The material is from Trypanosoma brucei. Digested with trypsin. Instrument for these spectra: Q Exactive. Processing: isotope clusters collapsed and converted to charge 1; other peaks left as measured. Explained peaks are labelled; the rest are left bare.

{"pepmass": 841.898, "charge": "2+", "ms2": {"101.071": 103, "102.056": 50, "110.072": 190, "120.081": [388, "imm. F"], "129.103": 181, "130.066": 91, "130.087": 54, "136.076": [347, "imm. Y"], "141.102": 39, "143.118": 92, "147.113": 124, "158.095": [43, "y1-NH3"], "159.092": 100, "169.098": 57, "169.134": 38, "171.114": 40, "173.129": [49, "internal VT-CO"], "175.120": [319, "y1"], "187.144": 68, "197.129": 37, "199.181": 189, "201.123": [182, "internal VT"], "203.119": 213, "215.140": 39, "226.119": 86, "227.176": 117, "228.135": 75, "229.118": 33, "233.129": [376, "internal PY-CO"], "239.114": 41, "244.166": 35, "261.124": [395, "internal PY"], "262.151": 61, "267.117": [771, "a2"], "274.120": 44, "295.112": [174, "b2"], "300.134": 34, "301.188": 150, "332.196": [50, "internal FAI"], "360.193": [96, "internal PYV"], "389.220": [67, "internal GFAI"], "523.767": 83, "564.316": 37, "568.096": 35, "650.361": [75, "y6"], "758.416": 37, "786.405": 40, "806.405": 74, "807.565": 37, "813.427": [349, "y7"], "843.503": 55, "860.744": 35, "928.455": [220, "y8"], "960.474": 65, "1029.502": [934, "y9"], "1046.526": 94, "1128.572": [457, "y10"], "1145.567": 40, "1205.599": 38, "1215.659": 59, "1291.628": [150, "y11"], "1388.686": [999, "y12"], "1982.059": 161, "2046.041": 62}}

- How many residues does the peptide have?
  Length: 14 residues.

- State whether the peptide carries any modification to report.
  Yes, the peptide bears oxidation on M1.

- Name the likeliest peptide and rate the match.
  M[Oxidation]FPYVTDYSGFAIR, probability 99%

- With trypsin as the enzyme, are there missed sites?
  Missed cleavages: none.

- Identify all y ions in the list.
  y1, y6, y7, y8, y9, y10, y11 and y12.

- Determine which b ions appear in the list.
  b2.